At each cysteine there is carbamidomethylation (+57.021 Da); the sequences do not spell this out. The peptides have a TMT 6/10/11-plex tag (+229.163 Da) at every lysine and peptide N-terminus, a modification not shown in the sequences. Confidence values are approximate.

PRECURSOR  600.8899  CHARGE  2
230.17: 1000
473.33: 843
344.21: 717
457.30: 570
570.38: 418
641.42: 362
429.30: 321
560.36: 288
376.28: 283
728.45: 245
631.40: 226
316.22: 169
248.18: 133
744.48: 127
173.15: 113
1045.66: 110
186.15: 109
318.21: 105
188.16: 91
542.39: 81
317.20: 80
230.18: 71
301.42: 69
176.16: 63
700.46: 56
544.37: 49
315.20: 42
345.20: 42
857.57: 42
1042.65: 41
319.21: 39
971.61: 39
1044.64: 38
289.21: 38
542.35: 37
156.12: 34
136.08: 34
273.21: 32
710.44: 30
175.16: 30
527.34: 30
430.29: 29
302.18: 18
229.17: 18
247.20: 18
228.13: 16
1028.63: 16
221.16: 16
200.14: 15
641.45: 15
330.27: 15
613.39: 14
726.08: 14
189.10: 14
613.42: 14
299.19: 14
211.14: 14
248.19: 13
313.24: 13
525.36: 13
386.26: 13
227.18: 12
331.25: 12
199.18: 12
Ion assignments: {"376.28": "y1", "473.33": "y2", "560.36": "y3", "631.40": "y4", "744.48": "y5", "857.57": "y6", "344.21": "b1", "457.30": "b2", "570.38": "b3", "641.42": "b4", "728.45": "b5", "542.35": "y3-H2O", "613.39": "y4-H2O", "710.44": "b5-H2O", "316.22": "a1", "429.30": "a2", "542.39": "a3", "613.42": "a4", "700.46": "a5", "199.18": "internal LL-CO", "227.18": "internal LL", "230.17": "whole tag"}
First choice: NLLASPK
Confidence in the match: 99%
Other possibilities: none found
Mods: only the fixed ones | Precursor mass error: +0.7 ppm | Intensity explained: 77% | Backbone bonds with an ion: 6 of 6 | Source protein: Ciliary rootlet coiled-coil protein 2 (Crocc2, F6XLV1) | Protein positions: 1339-1345 | Organism: Mus musculus

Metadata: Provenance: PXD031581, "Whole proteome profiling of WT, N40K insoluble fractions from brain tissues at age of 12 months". Sample source (organism): Mus musculus. Conditions of this sample: run type: fraction series; material: hippocampus; time: 12 months of age; extract: RIPA-insoluble fraction (8 M urea, 2% SDS); tmt mix: wild type and N40K transgenic; fraction: 29. Proteins were cut into peptides with trypsin. Spectra were acquired by HCD fragmentation; the instrument was Q Exactive HF.